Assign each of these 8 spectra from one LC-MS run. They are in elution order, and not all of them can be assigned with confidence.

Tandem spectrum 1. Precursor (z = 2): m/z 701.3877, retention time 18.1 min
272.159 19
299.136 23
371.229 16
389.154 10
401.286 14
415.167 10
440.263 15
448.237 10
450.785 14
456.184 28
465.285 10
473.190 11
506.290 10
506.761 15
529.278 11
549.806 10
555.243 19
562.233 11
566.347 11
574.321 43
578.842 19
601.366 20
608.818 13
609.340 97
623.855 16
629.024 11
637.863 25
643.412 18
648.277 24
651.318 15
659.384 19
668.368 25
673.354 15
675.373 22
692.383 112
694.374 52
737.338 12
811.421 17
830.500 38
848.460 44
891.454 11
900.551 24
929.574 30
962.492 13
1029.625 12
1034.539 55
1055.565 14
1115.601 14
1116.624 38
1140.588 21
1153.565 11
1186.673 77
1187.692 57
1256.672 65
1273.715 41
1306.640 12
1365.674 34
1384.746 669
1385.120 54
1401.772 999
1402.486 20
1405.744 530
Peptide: QSGAEVKKPGSSVK (medium, 70%)
Precursor neutral mass: 1400.761 Da
Labelled peaks:
y(6): 574.32
y(8): 830.50
y(9): 929.57
y(9)^2: 465.29
y(12): 1186.67
y(13): 1273.72
b(5): 473.19
y(13)-NH3: 1256.67
b(6)-NH3: 555.24
b(8)-NH3: 811.42
precursor-H2O^2: 692.38

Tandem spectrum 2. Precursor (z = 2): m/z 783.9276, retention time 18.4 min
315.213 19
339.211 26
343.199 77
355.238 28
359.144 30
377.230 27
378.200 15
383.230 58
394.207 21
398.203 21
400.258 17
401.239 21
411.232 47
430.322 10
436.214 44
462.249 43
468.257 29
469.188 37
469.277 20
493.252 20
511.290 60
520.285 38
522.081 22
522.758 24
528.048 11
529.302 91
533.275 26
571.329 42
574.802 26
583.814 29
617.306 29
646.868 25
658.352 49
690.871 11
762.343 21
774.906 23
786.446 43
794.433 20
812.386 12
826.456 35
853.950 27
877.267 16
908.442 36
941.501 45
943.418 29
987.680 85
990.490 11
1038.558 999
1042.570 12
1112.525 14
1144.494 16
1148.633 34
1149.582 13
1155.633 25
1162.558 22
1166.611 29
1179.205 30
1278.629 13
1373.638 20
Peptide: SVLTQPPSVSAAPGQK (fairly high, 90%)
Chemical formula: C68H115N19O23 | Explained intensity: 62% | Precursor neutral mass: 1565.841 Da | Peptide ends: one end was not made by the enzyme
Labelled peaks:
y(6): 571.33
y(7): 658.35
y(10): 941.50
y(11): 1038.56
y(12): 1166.61
y(12)^2: 583.81
y(14)^2: 690.87
b(4): 401.24
b(5): 529.30
y(4)-H2O: 411.23
y(9)-H2O: 826.46
y(10)-H2O^2: 462.25
y(12)-NH3: 1149.58
y(12)-H2O^2: 574.80
b(4)-H2O: 383.23
b(5)-H2O: 511.29
LTQ internal: 343.20

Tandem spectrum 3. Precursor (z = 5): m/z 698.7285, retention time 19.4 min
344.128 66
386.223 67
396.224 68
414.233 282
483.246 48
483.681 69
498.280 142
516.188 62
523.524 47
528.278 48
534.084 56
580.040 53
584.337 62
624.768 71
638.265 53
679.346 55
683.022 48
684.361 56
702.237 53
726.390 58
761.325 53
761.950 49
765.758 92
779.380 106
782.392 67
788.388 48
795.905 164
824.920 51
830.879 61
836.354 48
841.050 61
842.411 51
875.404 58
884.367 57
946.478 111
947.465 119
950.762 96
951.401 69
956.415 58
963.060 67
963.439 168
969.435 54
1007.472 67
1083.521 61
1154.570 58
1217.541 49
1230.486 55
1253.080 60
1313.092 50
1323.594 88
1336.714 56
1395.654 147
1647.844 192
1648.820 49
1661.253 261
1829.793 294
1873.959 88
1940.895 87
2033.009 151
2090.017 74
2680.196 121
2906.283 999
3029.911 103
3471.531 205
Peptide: AVGDKLPEC(+57.02)EADDGC(+57.02)PK(+57.02)PPEIAHGYVEHSVR (very low, 5%); or AVGDKLPEC(+57.02)E(+57.02)ADDGC(+57.02)PKPPEIAHGYVEHSVR (very low, 5%); or AVGDKLPEC(+57.02)EAD(+57.02)DGC(+57.02)PKPPEIAHGYVEHSVR (very low, 5%); or AVGDKLPEC(+57.02)EADD(+57.02)GC(+57.02)PKPPEIAHGYVEHSVR (very low, 5%)
Same sequence; the site is what is uncertain.
Precursor neutral mass: 3488.606 Da
Labelled peaks (best match):
y(4): 498.28
y(6): 726.39
y(8): 946.48
y(9): 1083.52
y(10): 1154.57
y(14)^2: 795.91
y(17): 2033.01
y(18): 2090.02
y(23): 2680.20
y(25): 2906.28
y(25)^3: 969.44
b(6): 584.34
GDKL internal: 414.23
PEC(+57.02)EAD internal: 702.24

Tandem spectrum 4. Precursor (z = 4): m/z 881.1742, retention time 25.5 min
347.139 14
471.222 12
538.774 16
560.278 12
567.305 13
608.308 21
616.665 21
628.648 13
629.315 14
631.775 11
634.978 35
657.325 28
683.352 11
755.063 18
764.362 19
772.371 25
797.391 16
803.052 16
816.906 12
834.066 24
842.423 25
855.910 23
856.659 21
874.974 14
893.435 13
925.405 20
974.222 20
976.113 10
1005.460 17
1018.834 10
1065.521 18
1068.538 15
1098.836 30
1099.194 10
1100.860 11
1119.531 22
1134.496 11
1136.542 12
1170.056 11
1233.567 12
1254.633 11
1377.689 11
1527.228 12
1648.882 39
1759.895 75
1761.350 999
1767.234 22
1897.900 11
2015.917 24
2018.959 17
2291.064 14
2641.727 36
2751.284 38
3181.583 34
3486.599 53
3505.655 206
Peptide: NLNEKDYELLC(+57.02)LDGTRKPVEEYAN(+0.98)C(+57.02)HLAR (very low, 35%)
Precursor neutral mass: 3520.668 Da
Labelled peaks:
y(8): 1005.46
y(9): 1134.50
y(18)^2: 1065.52
y(27)^3: 1098.84
y(28)^3: 1136.54
b(4): 471.22
b(9): 1119.53
b(9)^2: 560.28
b(23): 2751.28
b(10)-NH3^2: 608.31
precursor^2: 1761.35

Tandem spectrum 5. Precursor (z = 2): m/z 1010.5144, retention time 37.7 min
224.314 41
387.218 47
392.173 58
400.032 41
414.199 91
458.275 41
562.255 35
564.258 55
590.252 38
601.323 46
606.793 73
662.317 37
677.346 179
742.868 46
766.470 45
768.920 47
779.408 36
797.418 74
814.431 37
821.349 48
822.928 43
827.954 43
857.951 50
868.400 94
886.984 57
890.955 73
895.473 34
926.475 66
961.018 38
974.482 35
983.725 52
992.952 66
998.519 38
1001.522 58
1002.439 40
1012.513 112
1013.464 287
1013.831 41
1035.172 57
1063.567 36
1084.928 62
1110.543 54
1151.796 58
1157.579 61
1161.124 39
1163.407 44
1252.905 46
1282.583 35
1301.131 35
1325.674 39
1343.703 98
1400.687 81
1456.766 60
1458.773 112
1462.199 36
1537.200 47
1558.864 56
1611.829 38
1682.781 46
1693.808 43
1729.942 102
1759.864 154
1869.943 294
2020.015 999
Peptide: FDPAKLDQIESVITATSAN (medium, 80%)
Precursor neutral mass: 2019.014 Da
Labelled peaks:
y(4): 392.17
y(6): 564.26
y(7): 677.35
b(10): 1157.58
b(12): 1343.70
b(13): 1456.77
b(14)^2: 779.41
y(10)-H2O: 974.48
b(12)-H2O: 1325.67
b(15)-NH3: 1611.83
b(18)-H2O: 1869.94
precursor-H2O^2: 1001.52
precursor: 2020.02

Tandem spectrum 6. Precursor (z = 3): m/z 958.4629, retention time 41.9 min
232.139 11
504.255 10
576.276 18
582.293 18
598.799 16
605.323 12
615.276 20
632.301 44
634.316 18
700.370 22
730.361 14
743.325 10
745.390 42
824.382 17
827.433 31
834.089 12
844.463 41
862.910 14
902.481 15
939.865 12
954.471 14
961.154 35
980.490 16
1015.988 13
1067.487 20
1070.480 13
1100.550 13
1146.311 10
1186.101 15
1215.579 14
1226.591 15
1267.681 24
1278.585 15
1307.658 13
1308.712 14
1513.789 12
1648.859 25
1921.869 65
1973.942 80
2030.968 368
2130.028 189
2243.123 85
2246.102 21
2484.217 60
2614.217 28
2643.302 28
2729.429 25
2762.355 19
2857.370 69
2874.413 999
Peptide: unassigned
Precursor neutral mass: 2872.367 Da

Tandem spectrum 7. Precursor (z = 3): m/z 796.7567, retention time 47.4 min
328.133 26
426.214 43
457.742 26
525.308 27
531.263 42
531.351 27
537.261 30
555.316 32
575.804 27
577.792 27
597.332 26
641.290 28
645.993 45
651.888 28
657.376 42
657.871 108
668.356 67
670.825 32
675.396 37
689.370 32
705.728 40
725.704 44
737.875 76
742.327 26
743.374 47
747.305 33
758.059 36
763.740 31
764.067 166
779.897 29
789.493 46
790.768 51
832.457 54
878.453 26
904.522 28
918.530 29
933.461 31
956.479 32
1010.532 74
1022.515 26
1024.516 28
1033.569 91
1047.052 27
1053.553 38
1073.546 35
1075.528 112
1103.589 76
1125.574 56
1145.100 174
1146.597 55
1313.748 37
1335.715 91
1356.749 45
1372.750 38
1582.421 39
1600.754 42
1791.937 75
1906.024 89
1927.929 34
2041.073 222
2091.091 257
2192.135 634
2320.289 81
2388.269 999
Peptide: VPTADLEDVLPLAEDITNILSK plus a sodium ion in place of a proton (+21.982 Da), site not determined (low, 40%)
Precursor neutral mass: 2387.248 Da
Labelled peaks:
y(6): 675.40
y(10): 1125.57
y(12): 1335.72
y(12)^2: 668.36
y(16): 1791.94
y(18)^2: 1010.53
y(19): 2091.09
y(20): 2192.14
y(21)^2: 1145.10
b(6): 597.33
b(10): 1053.55
b(15): 1600.75
precursor: 2388.27

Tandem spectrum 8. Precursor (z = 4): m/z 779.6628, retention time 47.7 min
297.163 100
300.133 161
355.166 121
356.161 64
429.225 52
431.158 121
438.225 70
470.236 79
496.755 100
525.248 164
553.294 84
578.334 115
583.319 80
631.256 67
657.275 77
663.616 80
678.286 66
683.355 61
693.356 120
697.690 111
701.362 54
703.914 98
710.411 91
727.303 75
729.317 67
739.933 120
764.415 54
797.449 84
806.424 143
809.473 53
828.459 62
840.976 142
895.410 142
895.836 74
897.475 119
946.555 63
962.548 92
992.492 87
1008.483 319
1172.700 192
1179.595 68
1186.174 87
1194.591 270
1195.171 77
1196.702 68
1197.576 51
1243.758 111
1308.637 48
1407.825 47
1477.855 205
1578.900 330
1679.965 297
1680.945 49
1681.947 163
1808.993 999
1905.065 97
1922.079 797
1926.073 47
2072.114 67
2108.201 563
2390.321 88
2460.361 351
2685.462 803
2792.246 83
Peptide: SDPMPQAPALWIETTAYALLHLLLHEGK (high, 99%)
Chemical formula: C144H223N35O40S | Explained intensity: 59% | Precursor neutral mass: 3114.622 Da | Peptide ends: one end was not made by the enzyme
Labelled peaks:
y(4): 470.24
y(5): 583.32
y(7): 809.47
y(8): 946.56
y(10): 1172.70
y(11): 1243.76
y(12)^2: 703.91
y(13): 1477.86
y(14): 1578.90
y(15): 1679.97
y(16): 1808.99
y(17): 1922.08
y(21)^2: 1195.17
y(22): 2460.36
y(24): 2685.46
y(24)^3: 895.84
b(4): 431.16
b(7): 727.30
b(9): 895.41
b(10): 1008.48
y(17)-NH3: 1905.07
y(21)-H2O^2: 1186.17
PMPQA internal: 525.25
PQAPAL internal: 578.33

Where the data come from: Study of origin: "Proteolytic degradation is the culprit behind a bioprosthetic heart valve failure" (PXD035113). Sampled organism(s): Homo sapiens. The study asks which factors drive structural valve deterioration of bioprosthetic heart valves fixed with ethylene glycol diglycidyl ether (EGDE) instead of glutaraldehyde. Proteomes of EGDE-treated bioprosthetic valves explanted because of structural valve deterioration were compared with native aortic valves excised for calcific aortic valve disease. Proteolysis was carried out with trypsin. Analysis was carried out on maXis.